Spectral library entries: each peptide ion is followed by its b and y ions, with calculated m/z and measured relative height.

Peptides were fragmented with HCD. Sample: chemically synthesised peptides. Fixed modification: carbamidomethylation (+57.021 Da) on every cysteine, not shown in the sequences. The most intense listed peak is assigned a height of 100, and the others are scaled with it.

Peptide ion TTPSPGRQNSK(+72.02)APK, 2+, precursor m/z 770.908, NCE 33
147.113 ... 100.0 y(1), 203.103 ... 47.8 b(2), 244.166 ... 7.3 y(2), 300.155 ... 7.3 b(3),
315.203 ... 6.0 y(3), 387.187 ... 45.0 b(4), 484.240 ... 12.9 b(5), 716.394 ... 73.9 y(6)

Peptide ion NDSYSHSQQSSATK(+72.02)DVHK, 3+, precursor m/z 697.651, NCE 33
147.113 ... 37.6 y(1), 230.077 ... 95.5 b(2), 284.172 ... 62.5 y(2), 317.109 ... 17.1 b(3),
383.240 ... 32.9 y(3), 400.219 ... 36.6 y(6)²⁺, 460.181 ... 21.5 b(8)²⁺, 479.254 ... 26.9 y(8)²⁺,
498.267 ... 35.6 y(4), 698.383 ... 43.7 y(5), 762.874 ... 20.8 y(13)²⁺, 799.431 ... 100.0 y(6),
870.468 ... 95.4 y(7), 887.921 ... 29.5 y(15)²⁺, 919.354 ... 28.4 b(8), 931.437 ... 66.1 y(16)²⁺,
957.500 ... 85.6 y(8), 988.951 ... 27.2 y(17)²⁺, 1044.532 ... 69.8 y(9), 1047.413 ... 22.3 b(9)

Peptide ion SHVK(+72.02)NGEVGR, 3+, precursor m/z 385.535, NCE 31
166.108 ... 6.3 y(3)²⁺, 175.119 ... 87.2 y(1), 225.098 ... 38.6 b(2), 232.140 ... 64.2 y(2),
262.645 ... 3.7 b(4)²⁺, 319.666 ... 6.0 b(5)²⁺, 324.167 ... 36.8 b(3), 331.209 ... 100.0 y(3),
348.177 ... 4.4 b(6)²⁺, 416.220 ... 6.1 y(7)²⁺, 460.251 ... 15.9 y(4), 517.273 ... 10.1 y(5),
524.283 ... 20.7 b(4), 534.283 ... 6.1 y(9)²⁺, 631.316 ... 5.6 y(6), 638.326 ... 6.1 b(5),
695.347 ... 3.6 b(6), 824.390 ... 2.0 b(7)

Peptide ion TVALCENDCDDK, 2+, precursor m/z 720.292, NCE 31
147.113 ... 54.3 y(1), 201.123 ... 100.0 b(2), 262.140 ... 10.5 y(2), 272.160 ... 56.2 b(3),
377.167 ... 5.1 y(3), 528.174 ... 11.5 y(8)²⁺, 537.197 ... 15.4 y(4), 652.224 ... 8.0 y(5),
766.267 ... 15.4 y(6), 895.310 ... 15.8 y(7), 1055.340 ... 40.4 y(8), 1168.425 ... 18.4 y(9),
1239.462 ... 28.1 y(10), 1338.530 ... 1.9 y(11)

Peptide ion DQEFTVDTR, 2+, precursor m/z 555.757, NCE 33
175.119 ... 36.2 y(1), 244.093 ... 67.6 b(2), 276.167 ... 100.0 y(2), 373.135 ... 23.6 b(3),
391.194 ... 17.9 y(3), 490.262 ... 18.7 y(4), 591.310 ... 48.7 y(5), 738.378 ... 66.9 y(6),
867.421 ... 86.4 y(7)

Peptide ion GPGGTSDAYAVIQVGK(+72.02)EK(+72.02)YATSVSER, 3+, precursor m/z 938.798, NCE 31
175.119 ... 100.0 y(1), 212.103 ... 16.9 b(3), 269.124 ... 7.3 b(4), 304.162 ... 35.2 y(2),
391.194 ... 50.5 y(3), 457.204 ... 28.7 b(6), 490.262 ... 11.8 y(4), 577.294 ... 40.6 y(5),
643.268 ... 31.3 b(8), 678.342 ... 71.3 y(6), 749.379 ... 61.6 y(7), 749.873 ... 3.7 y(12)²⁺,
799.407 ... 14.2 y(13)²⁺, 877.369 ... 36.7 b(10), 912.442 ... 37.3 y(8), 919.978 ... 7.0 y(15)²⁺,
976.437 ... 34.7 b(11), 1005.031 ... 12.2 y(17)²⁺, 1069.026 ... 2.8 b(20)²⁺, 1089.521 ... 13.1 b(12),
1112.558 ... 37.7 y(9), 1179.595 ... 11.7 y(20)²⁺, 1217.580 ... 9.4 b(13), 1241.601 ... 22.9 y(10),
1273.635 ... 17.3 y(22)²⁺, 1316.648 ... 19.8 b(14), 1441.717 ... 10.1 y(11), 1498.738 ... 25.5 y(12),
1597.807 ... 6.9 y(13)

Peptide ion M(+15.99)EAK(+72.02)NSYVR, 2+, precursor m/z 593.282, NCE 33
175.119 ... 100.0 y(1), 274.187 ... 14.6 y(2), 277.085 ... 11.6 b(2), 348.122 ... 7.5 b(3),
437.251 ... 2.5 y(3), 524.283 ... 11.2 y(4), 638.326 ... 31.0 y(5), 838.442 ... 25.8 y(6),
909.479 ... 33.6 y(7), 1038.521 ... 8.7 y(8)

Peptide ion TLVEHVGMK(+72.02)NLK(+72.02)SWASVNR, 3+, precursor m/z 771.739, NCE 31
159.092 ... 66.5 Imm-W, 175.119 ... 72.3 y(1), 215.139 ... 52.7 b(2), 289.162 ... 15.6 y(2),
314.207 ... 18.1 b(3), 340.192 ... 3.1 b(6)²⁺, 388.230 ... 4.1 y(3), 410.209 ... 5.3 y(7)²⁺,
443.250 ... 26.3 b(4), 475.262 ... 55.1 y(4), 510.267 ... 16.8 y(8)²⁺, 534.281 ... 21.7 b(9)²⁺,
546.299 ... 48.5 y(5), 580.309 ... 28.5 b(5), 679.377 ... 14.7 b(6), 732.379 ... 85.0 y(6),
736.399 ... 18.2 b(7), 747.903 ... 2.5 b(12)²⁺, 817.920 ... 7.5 y(13)²⁺, 819.411 ... 100.0 y(7),
867.439 ... 16.1 b(8), 867.454 ... 16.1 y(14)²⁺, 963.493 ... 1.9 b(16)²⁺, 1019.527 ... 52.9 y(8),
1050.039 ... 2.6 y(17)²⁺, 1067.555 ... 18.3 b(9), 1132.611 ... 27.4 y(9), 1181.598 ... 25.4 b(10),
1246.654 ... 10.3 y(10), 1294.682 ... 22.6 b(11), 1494.798 ... 5.4 b(12), 1581.830 ... 2.8 b(13),
1634.832 ... 5.0 y(13)

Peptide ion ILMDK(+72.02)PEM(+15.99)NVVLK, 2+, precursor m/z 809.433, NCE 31
147.113 ... 28.8 y(1), 227.175 ... 92.4 b(2), 260.197 ... 14.8 y(2), 358.216 ... 3.7 b(3),
359.265 ... 11.0 y(3), 450.231 ... 1.3 b(7)²⁺, 473.243 ... 17.3 b(4), 572.377 ... 5.8 y(5),
573.315 ... 20.4 y(9)²⁺, 630.304 ... 5.6 b(10)²⁺, 630.829 ... 2.1 y(10)²⁺, 673.359 ... 3.4 b(5),
679.838 ... 6.4 b(11)²⁺, 696.349 ... 23.4 y(11)²⁺, 719.412 ... 9.3 y(6), 736.380 ... 1.0 b(12)²⁺,
848.455 ... 0.6 y(7), 899.454 ... 0.5 b(7), 945.507 ... 100.0 y(8), 1145.623 ... 10.9 y(9),
1259.601 ... 0.9 b(10), 1260.650 ... 21.0 y(10), 1391.691 ... 12.9 y(11)

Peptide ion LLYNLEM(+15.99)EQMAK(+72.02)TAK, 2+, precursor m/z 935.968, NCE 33
147.113 ... 52.0 y(1), 218.150 ... 27.6 y(2), 227.175 ... 100.0 b(2), 319.198 ... 59.5 y(3),
390.239 ... 13.0 b(3), 504.282 ... 26.1 b(4), 519.314 ... 67.0 y(4), 590.351 ... 52.6 y(5),
721.391 ... 55.1 y(6), 849.450 ... 30.5 y(7), 978.492 ... 38.6 y(8), 1125.528 ... 50.0 y(9),
1254.570 ... 47.8 y(10), 1367.655 ... 23.6 y(11), 1481.697 ... 19.6 y(12)

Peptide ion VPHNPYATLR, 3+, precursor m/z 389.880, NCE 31
175.119 ... 69.4 y(1), 195.129 ... 3.6 y(3)²⁺, 197.128 ... 14.1 b(2), 224.619 ... 5.9 b(4)²⁺,
230.648 ... 1.0 y(4)²⁺, 288.203 ... 75.3 y(2), 354.677 ... 2.3 b(6)²⁺, 360.706 ... 4.4 y(6)²⁺,
389.251 ... 46.5 y(3), 448.230 ... 28.4 b(4), 460.288 ... 100.0 y(4), 486.257 ... 16.4 y(8)²⁺,
534.783 ... 42.5 y(9)²⁺, 545.283 ... 10.8 b(5), 623.351 ... 17.0 y(5), 708.346 ... 6.1 b(6),
720.404 ... 41.1 y(6), 834.447 ... 32.0 y(7)